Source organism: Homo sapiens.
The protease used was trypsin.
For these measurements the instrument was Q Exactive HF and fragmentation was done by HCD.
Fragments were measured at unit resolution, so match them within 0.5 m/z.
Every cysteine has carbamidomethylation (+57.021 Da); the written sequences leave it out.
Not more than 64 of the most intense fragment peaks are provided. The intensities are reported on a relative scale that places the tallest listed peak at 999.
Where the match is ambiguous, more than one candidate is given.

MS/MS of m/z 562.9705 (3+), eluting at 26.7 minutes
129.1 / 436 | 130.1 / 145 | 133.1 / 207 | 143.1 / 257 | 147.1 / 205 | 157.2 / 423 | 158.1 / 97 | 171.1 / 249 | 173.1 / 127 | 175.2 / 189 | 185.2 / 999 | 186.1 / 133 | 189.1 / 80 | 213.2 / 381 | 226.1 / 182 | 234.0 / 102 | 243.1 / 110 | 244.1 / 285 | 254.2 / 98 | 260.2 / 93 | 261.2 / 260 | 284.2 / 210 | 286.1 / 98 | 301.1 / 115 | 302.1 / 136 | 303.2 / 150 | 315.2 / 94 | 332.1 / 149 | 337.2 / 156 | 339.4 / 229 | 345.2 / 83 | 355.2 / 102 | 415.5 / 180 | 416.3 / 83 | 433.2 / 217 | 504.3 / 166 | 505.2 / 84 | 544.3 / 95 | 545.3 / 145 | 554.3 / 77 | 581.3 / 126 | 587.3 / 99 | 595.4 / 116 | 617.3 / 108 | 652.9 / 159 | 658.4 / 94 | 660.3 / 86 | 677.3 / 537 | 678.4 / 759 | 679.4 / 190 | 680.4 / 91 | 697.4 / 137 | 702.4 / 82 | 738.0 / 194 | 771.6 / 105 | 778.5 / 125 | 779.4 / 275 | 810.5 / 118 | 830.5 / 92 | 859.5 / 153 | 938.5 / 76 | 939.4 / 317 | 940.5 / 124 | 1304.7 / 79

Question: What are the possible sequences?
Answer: VIAVDSDKNQLATANK - secure, 99%

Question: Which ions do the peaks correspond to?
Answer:
  129.1 y1-H2O
  147.1 y1
  185.2 a2
  213.2 b2
  243.1 y2-H2O
  261.2 y2
  284.2 b3
  315.2 y3-NH3
  332.1 y3
  433.2 y4
  504.3 y5
  595.4 y11(2+)
  617.3 y6
  652.9 y12(2+)
  678.4 b13(2+)
  702.4 y13(2+)
  738.0 y14(2+)
  810.5 b8-H2O
  859.5 y8
  1304.7 y12